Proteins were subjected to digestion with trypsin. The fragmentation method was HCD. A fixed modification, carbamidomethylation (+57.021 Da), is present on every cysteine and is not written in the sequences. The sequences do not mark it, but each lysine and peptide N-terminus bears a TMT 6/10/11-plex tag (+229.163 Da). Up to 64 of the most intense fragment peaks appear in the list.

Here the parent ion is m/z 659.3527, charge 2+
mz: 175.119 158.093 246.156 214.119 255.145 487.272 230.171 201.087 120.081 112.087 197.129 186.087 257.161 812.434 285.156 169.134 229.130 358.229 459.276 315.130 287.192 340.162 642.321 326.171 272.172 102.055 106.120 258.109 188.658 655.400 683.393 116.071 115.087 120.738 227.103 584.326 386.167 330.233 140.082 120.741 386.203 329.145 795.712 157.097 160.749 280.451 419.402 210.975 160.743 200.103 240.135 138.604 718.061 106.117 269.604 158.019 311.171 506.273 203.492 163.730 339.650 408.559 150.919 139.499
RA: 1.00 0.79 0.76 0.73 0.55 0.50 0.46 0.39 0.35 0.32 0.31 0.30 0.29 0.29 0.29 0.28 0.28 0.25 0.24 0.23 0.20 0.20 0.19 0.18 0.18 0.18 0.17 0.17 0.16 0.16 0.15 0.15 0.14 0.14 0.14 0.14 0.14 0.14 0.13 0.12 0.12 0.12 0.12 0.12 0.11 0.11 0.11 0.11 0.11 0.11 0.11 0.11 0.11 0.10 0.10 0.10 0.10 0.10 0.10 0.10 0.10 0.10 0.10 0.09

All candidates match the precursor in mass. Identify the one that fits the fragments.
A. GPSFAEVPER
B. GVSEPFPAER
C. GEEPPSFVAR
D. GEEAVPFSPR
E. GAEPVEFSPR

E
Compare the matched b and y ions: 2 for A, 2 for B, 4 for C, 5 for D and 9 for E.

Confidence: 99%
Ions assigned: 102.06 imm E | 112.09 imm R-NH3 | 120.08 imm F | 158.09 y1-NH3 | 175.12 y1 | 230.17 tag ion | 255.15 y2-NH3 | 272.17 y2 | 287.19 b1 | 326.17 int(EPV) | 330.23 a2 | 358.23 b2 | 459.28 a3 | 487.27 b3 | 506.27 y4 | 584.33 b4 | 655.40 a5 | 683.39 b5 | 812.43 b6